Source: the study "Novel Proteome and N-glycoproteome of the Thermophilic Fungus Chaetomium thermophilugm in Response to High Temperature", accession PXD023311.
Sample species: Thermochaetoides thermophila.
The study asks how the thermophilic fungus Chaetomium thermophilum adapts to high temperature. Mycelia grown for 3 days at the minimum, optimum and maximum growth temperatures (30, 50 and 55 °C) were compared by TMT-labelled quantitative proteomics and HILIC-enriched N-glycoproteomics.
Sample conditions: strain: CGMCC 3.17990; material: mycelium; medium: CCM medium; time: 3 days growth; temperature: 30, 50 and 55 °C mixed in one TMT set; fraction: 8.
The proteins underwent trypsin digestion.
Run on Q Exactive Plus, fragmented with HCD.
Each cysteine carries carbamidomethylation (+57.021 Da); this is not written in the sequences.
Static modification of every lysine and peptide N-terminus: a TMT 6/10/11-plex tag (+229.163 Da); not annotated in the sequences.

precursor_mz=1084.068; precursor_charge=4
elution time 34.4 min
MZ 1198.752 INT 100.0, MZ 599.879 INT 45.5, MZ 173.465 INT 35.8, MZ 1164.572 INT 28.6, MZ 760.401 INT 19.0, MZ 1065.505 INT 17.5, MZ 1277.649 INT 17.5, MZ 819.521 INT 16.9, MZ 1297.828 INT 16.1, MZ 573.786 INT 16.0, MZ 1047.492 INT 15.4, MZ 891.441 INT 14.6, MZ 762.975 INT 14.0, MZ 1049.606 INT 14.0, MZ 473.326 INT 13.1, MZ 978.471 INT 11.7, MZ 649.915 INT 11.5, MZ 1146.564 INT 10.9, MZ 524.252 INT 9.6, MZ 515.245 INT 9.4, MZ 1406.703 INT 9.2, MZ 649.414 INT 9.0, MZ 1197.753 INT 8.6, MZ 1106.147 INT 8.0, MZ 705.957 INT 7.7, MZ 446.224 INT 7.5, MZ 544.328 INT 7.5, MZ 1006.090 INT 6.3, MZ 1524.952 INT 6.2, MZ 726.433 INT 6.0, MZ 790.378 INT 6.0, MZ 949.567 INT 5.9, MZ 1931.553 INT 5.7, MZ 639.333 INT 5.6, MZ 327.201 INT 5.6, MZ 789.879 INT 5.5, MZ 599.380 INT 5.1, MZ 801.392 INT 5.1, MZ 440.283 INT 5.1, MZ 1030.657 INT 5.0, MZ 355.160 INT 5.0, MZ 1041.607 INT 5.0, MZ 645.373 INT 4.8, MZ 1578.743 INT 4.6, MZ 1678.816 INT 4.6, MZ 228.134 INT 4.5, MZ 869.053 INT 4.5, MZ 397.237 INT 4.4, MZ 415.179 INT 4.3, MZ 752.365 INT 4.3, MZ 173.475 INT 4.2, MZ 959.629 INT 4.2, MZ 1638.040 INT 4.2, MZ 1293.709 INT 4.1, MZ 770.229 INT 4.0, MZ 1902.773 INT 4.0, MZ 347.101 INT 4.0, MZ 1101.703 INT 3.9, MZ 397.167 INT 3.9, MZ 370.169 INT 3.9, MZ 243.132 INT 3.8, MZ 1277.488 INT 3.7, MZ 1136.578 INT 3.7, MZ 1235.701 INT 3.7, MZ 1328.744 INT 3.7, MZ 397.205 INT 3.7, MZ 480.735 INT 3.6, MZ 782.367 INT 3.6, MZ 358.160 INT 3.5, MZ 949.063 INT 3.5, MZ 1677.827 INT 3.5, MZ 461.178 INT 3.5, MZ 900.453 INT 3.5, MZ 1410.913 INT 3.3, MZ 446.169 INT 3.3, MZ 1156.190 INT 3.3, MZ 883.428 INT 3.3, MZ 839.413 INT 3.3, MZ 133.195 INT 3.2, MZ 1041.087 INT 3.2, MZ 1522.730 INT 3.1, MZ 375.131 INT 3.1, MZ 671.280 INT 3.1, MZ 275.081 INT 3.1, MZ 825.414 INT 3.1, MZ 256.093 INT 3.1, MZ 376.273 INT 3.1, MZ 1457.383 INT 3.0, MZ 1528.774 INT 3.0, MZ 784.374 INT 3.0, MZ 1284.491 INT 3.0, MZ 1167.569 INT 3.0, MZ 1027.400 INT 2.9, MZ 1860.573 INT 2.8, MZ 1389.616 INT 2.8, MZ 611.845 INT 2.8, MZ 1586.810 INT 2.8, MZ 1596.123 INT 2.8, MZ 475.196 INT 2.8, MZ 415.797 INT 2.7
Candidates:
1. SNITDMSSVLEDGVADCVISNCVINLVPAAEKPK 99%
PTMs: only the fixed ones; Chemical formula: C177[13C]12H317N44[15N]3O61S3; Explained intensity: 70%; Organism: Chaetomium thermophilum; Neutral mass: 4332.243 Da
Marked peaks: 1198.75: y7 | 599.88: y7++ | 1164.57: b9 | 760.40: b5 | 1065.51: b8 | 1277.65: b10 | 819.52: y11++ | 1297.83: y8 | 1047.49: b8-H2O | 891.44: b6 | 762.98: y10++ | 1049.61: y15++ | 473.33: y2 | 978.47: b7 | 649.92: y8++ isotope | 1146.56: b9-H2O | 1406.70: b11 | 649.41: y8++ | 1106.15: y16++ | 705.96: y9++ | 544.33: b3 | 1006.09: y14++ | 1524.95: y10 | 726.43: internal PAAEK | 949.57: y13++ isotope | 327.20: internal VIN | 440.28: internal VINL | 1030.66: y5 | 645.37: b4 | 1578.74: b13 | 1678.82: b14 isotope | 228.13: internal NI | 869.05: y12++ | 415.18: internal LEDG | 959.63: y4 | 1638.04: y11 | 347.10: internal ADC | 1101.70: y6 | 243.13: internal LE | 1136.58: a9 | 1235.70: y18++ | 1328.74: y20++ | 358.16: internal LED | 949.06: y13++ | 1677.83: b14 | 461.18: internal SNCV | 1410.91: y9 | 446.17: internal VADC | 1041.09: y15-NH3++ | 375.13: internal DCV | 275.08: internal NC | 376.27: y1 | 475.20: internal ISNC | 415.80: y3++